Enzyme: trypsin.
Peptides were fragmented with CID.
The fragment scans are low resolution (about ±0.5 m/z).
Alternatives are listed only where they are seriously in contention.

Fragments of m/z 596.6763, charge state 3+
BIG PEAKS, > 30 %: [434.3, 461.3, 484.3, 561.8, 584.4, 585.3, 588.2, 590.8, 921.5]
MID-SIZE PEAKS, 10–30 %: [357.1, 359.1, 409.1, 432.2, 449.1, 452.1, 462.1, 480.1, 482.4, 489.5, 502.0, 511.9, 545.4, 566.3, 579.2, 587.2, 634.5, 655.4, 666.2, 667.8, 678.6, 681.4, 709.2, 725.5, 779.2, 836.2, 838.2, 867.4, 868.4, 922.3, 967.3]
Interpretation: RVGLIGLGTPSASVAAYR
Posterior probability: 99%
Mods: none
Formula: C79H134N24O23
Theoretical neutral mass: 1787.0054 Da
Matched intensity: 44%
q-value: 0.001
Order not fixed by the main ion series: R1-G8, P10-A12, A16-R18
Marked peaks: 409.1 y3+, 434.3 b9++, 461.3 y9++, 480.1 y4+, 511.9 y10++, 561.8 b12++, 579.2 y5+, 590.8 prec-H2O+++, 666.2 y6+, 867.4 b9+, 921.5 y9+, 922.3 y9+ iso1